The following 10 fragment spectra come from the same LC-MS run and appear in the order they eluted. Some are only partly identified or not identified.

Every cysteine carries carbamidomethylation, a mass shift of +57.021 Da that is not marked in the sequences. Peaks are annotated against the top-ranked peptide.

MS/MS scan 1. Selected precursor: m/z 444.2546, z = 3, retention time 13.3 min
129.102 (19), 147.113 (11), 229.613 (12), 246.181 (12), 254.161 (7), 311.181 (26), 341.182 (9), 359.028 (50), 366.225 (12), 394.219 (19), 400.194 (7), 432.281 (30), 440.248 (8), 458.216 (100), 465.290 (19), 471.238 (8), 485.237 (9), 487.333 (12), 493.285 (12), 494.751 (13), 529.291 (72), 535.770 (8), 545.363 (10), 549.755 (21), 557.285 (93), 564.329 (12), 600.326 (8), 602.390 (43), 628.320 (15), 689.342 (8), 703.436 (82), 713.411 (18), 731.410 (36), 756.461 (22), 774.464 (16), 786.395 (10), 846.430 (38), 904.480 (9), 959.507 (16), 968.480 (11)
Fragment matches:
846.430,y7
731.410,y6
959.507,y8
487.333,y4
535.770,y9-18^2
Peptide: KLEIDDEAKLR with an M+1 precursor
Confidence: 0.65
Also possible: another sequence or form (confidence 0.35)
Precursor neutral mass: 1329.742 Da (M+1 peak)

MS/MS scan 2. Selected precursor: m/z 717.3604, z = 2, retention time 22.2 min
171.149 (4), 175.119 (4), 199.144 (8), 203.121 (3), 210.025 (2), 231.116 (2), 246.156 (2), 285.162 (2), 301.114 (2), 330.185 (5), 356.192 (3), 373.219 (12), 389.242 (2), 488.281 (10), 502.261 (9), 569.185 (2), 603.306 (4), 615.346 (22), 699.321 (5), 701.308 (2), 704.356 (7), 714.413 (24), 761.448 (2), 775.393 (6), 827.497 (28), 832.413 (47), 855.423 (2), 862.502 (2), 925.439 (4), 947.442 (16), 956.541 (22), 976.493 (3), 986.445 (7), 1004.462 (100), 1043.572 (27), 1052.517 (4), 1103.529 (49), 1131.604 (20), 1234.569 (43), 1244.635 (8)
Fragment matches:
1004.462,y10
1103.529,y11
832.413,y8
1234.569,y12
947.442,y9
488.281,y4
199.144,b2
704.356,y6
986.445,y10-18
775.393,y7
330.185,b3
603.306,y5
171.149,a2
175.119,y1
203.121,internal-VM-28
246.156,y2
301.114,internal-GDGA
231.116,internal-VM
Peptide: VVMVGDGATDLEAR with an M+1 precursor
Confidence: 0.99
Also possible: none in contention
Calculated monoisotopic mass: 1431.7028 Da; Cleavages seen: 11 of 13; Precursor neutral mass: 1432.706 Da (M+1 peak); Order taken from the database: L11-E12

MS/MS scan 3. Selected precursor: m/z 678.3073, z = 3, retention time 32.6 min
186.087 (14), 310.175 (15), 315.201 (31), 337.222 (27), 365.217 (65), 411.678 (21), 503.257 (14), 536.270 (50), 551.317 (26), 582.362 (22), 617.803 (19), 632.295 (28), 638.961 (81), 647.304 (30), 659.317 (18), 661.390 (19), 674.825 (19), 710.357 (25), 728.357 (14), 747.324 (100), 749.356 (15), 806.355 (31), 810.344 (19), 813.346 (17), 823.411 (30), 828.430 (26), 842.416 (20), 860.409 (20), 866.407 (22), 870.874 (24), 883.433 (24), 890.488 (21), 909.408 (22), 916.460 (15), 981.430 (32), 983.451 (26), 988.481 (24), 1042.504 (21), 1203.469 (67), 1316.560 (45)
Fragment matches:
638.961,y15^3
806.355,b13^2
870.874,b14^2
909.408,b7
411.678,y6^2
810.344,b6
Peptide: DFRFDEVLADSCREDR with an M+3 precursor
Confidence: 0.80
Also possible: another sequence or form (confidence 0.20)
Precursor neutral mass: 2031.900 Da (M+3 peak)

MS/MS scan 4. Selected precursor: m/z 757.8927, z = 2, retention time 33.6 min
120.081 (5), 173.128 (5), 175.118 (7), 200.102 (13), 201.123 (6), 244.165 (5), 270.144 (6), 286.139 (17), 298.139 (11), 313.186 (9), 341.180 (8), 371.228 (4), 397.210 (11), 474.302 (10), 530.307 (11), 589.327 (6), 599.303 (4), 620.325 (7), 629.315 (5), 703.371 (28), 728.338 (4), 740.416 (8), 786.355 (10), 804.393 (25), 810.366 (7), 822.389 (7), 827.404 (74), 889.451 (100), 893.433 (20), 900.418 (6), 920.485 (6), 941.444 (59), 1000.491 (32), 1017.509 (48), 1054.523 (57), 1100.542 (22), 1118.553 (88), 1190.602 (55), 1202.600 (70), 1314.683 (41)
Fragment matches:
827.404,y6
941.444,y7
1054.523,y8
1314.683,y10
200.102,b2
313.186,b3
175.118,y1
810.366,y6-17
120.081,imm F
Peptide: AQIFLNPTYYQR with an M+1 precursor
Confidence: 0.99
Also possible: none in contention
Calculated monoisotopic mass: 1512.7725 Da; Cleavages seen: 6 of 11; Precursor neutral mass: 1513.771 Da (M+1 peak); Order taken from the database: A1-Q2, P7-Q11

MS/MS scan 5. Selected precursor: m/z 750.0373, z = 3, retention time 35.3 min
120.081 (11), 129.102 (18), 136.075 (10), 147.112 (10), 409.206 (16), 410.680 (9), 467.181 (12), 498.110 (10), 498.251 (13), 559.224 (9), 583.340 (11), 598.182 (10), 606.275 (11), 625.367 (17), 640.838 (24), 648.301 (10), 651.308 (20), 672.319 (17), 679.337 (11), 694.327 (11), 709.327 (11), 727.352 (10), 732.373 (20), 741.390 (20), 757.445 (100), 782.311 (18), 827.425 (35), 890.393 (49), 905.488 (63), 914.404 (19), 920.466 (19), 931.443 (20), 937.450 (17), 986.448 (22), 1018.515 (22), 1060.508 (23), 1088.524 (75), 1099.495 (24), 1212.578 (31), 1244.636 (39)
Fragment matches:
757.445,y7
890.393,b8
1244.636,y12
986.448,b9-17
129.102,y1-18
672.319,b6
147.112,y1
Peptide: DDKEAIM(ox)AIGVDSEPSEALLK with an M+1 precursor
Confidence: 0.90
Also possible: none in contention
Calculated monoisotopic mass: 2246.0988 Da; Cleavages seen: 5 of 20; Precursor neutral mass: 2247.090 Da (M+1 peak); Order taken from the database: D1-I6, M7-A8, G10-E14, P15-L20

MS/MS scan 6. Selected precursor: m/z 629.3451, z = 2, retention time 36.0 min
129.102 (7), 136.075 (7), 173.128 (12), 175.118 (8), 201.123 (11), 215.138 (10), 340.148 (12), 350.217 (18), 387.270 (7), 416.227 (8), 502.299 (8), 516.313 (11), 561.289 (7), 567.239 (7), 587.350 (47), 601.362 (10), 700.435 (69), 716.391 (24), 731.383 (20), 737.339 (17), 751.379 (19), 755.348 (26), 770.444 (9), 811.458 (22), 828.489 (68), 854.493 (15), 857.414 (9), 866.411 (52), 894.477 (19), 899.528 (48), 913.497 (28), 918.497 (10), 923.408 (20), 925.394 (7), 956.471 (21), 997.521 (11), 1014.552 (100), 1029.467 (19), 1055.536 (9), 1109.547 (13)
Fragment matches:
1014.552,y9
700.435,y6
828.489,y7
899.528,y8
587.350,y5
811.458,y7-17
340.148,b3-18
516.313,y4
997.521,y9-17
215.138,a2
175.118,y1
387.270,y3
Peptide: ELDAQLAEIVR with an M+1 precursor
Confidence: 0.99
Also possible: none in contention
Calculated monoisotopic mass: 1255.6772 Da; Cleavages seen: 8 of 10; Precursor neutral mass: 1256.676 Da (M+1 peak); Order taken from the database: E1-L2, I9-V10

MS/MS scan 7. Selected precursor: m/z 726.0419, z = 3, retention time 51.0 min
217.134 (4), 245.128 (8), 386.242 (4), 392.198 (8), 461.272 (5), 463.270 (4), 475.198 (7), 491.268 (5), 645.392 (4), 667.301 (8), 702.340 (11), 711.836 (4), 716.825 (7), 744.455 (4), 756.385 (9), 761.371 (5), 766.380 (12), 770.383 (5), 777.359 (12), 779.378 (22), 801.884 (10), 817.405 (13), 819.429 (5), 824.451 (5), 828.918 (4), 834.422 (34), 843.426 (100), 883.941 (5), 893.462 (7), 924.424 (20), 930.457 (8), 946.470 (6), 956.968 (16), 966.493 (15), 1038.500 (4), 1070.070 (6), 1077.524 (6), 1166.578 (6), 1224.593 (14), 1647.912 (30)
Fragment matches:
843.426,y17^2
834.422,y17-18^2
956.968,b19-18^2
966.493,y19^2
766.380,b14^2
801.884,b15^2
667.301,b12^2
392.198,b3
245.128,b2
475.198,b8^2
716.825,b13^2
491.268,b4
461.272,y5
744.455,y8
386.242,y4-18
217.134,a2
645.392,y7
463.270,a4
Peptide: FPFVPGHEVVGEVVAIGASVK + a calcium ion in place of two protons (+37.947 Da) (site open)
Confidence: 0.40
Also possible: another sequence or form (confidence 0.60)
Precursor neutral mass: 2175.104 Da

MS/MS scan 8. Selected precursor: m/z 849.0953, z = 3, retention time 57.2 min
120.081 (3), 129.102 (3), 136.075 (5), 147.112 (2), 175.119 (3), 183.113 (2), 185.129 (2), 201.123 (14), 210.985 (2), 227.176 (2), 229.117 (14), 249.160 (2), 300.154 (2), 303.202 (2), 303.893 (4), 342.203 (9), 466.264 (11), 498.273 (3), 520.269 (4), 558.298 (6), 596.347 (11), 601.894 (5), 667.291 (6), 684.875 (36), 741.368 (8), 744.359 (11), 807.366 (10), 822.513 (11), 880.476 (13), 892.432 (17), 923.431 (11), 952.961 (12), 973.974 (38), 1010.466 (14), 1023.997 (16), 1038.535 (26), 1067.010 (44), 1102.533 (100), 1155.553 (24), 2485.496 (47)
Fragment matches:
1102.533,y21^2
1067.010,y20^2
973.974,y18^2
1038.535,y10
229.117,b2
201.123,a2
880.476,y8
466.264,y4
342.203,b3
136.075,imm Y
129.102,y1-18
147.112,y1
227.176,internal-LL
303.202,y3
185.129,internal-LA
Peptide: DLLASVGELKQEAMGTALTEYGVK plus a sodium ion in place of a proton (+21.982 Da), site not determined
Confidence: 0.40
Also possible: another sequence or form (confidence 0.60)
Precursor neutral mass: 2544.264 Da

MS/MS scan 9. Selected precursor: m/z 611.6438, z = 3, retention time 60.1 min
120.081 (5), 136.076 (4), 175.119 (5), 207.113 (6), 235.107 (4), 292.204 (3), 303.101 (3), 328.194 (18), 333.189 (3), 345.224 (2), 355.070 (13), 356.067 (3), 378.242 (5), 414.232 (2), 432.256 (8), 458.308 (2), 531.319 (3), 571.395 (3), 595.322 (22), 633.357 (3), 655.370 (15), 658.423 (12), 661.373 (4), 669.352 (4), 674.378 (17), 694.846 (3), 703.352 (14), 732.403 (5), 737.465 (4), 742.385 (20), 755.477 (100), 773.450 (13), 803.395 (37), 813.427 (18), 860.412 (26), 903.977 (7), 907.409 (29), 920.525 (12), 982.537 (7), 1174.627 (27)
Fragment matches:
803.395,y14^2
907.409,b8
860.412,y15^2
595.322,y5
742.385,y6
813.427,y7
703.352,y12^2
432.256,y4
175.119,y1
120.081,imm F
136.076,imm Y
694.846,y12-17^2
333.189,y3
Peptide: LNAEQSLEIAFYVASR, carrying a sodium ion in place of a proton (+21.982 Da) at an undetermined site
Confidence: 0.90
Also possible: none in contention
Precursor neutral mass: 1831.910 Da

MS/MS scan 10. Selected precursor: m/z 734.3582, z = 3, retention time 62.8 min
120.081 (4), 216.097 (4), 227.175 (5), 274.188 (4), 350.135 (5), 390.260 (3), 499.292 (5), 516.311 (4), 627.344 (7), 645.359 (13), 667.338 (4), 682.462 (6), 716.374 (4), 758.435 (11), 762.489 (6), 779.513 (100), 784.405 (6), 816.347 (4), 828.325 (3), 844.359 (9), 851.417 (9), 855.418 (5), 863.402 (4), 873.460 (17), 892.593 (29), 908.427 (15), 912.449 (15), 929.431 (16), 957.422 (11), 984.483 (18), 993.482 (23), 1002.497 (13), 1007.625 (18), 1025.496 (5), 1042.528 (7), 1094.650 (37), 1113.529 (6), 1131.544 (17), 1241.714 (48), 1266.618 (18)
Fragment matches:
993.482,y17^2
984.483,y8-18
1131.544,y9
873.460,y7
929.431,a9
908.427,y15^2
645.359,y5
1002.497,y8
758.435,y6
957.422,b9
627.344,y5-18
1113.529,y9-18
216.097,b2
516.311,y4
120.081,imm F
Peptide: SQGLDFSSILEEDIEQQLK and a sodium ion in place of a proton (+21.982 Da), position not fixed by the fragments
Confidence: 0.90
Also possible: none in contention
Precursor neutral mass: 2200.053 Da

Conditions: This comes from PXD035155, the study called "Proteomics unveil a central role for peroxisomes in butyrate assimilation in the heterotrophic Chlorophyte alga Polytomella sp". Species sampled: Polytomella sp. SAG 198.80. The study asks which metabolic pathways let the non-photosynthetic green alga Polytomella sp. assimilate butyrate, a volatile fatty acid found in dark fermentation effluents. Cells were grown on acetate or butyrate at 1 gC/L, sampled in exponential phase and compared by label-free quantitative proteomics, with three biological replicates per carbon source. Experimental condition: strain: SAG 198.80; material: cells; medium: HBP medium with butyrate (1 gC/L); time: exponential growth phase. For digestion, trypsin was used. Data acquired on Q Exactive HF.